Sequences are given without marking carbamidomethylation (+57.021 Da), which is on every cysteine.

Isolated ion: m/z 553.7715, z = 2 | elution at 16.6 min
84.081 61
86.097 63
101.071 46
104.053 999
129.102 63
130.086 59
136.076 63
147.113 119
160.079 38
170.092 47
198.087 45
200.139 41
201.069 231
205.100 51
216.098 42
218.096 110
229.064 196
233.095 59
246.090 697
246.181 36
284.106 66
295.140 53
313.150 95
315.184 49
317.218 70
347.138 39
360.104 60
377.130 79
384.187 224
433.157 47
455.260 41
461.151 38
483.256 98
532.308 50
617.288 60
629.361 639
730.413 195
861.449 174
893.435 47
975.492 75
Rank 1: MNMTPSQAVK
Posterior probability: 99%
Lower-ranked matches: none
Mods: none | Theoretical neutral mass: 1105.5260 Da | Error: +2.2 ppm | From protein: Triosephosphate isomerase (tpiA, C7GDN1) | Position in protein: 13-22 | Taxon: Roseburia intestinalis | Precursor neutral mass: 1105.528 Da | Order not fixed by the main ion series: S6-Q7
Peak annotations: 104.053 [Imm-M], 246.090 [b2], 629.361 [y6], 384.187 [internal PSQA], 229.064 [b2-NH3], 730.413 [y7], 861.449 [y8], 147.113 [y1], 218.096 [a2], 483.256 [internal PSQAV], 313.150 [internal PSQ], 377.130 [b3], 975.492 [y9], 317.218 [y3], 129.102 [y1-H2O], 84.081 [Imm-K-NH3], 360.104 [b3-NH3], 130.086 [y1-NH3], 233.095 [internal MT], 295.140 [internal PSQ-H2O], 205.100 [internal MT-CO], 532.308 [y5], 315.184 [y6++], 101.071 [Imm-Q], 198.087 [internal SQ-H2O], 216.098 [internal SQ], 347.138 [internal NMT], 461.151 [b4-NH3], 246.181 [y2]

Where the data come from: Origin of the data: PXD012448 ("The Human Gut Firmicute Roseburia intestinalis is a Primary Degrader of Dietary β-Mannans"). The sample analysed here came from Roseburia intestinalis L1-82. Experimental condition: strain: L1-82; genome: PRJNA30005; medium: YCFA with 0.5% glucose; time: mid-exponential phase. Proteolysis: trypsin. How were the spectra acquired? On Q Exactive, using HCD.